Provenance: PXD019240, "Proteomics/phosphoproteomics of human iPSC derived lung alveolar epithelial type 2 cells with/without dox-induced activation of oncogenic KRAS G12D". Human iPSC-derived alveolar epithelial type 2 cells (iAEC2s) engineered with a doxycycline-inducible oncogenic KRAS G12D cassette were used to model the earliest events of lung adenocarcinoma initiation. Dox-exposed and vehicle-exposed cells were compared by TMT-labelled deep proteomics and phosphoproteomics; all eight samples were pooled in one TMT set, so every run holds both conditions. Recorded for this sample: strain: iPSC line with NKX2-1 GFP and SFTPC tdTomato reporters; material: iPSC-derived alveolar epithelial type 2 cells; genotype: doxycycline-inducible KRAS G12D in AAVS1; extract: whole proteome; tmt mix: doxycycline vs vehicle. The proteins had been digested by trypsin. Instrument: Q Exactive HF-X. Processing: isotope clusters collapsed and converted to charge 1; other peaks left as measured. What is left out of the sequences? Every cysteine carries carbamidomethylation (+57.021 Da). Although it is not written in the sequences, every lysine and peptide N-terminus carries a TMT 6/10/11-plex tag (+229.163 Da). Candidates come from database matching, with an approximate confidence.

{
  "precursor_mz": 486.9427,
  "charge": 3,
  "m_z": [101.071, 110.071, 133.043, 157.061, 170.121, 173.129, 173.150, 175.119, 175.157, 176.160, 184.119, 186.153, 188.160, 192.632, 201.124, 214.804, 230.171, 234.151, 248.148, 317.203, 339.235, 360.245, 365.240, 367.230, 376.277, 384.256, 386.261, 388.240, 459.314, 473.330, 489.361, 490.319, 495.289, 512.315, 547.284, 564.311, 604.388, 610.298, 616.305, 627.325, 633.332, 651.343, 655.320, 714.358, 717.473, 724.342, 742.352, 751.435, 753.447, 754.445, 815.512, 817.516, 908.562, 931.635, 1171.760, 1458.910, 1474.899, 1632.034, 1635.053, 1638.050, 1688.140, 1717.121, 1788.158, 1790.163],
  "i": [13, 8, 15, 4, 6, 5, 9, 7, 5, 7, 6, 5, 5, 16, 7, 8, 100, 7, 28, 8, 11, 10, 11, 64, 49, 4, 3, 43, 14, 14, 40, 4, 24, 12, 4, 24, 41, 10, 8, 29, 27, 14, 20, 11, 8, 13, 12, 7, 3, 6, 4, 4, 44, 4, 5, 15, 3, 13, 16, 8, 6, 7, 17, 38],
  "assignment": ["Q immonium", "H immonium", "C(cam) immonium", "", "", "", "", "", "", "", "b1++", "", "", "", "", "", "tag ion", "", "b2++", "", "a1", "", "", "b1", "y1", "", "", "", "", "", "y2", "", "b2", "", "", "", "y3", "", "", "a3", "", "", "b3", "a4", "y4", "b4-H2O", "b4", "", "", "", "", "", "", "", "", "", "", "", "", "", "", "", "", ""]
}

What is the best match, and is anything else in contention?
HQCSIDLK
P(correct): 0.99

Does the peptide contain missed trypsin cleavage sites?
There are none.

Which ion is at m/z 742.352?
At m/z 742.352 the ion is b4, which denotes the first 4 residues (HQCS), charge 1+.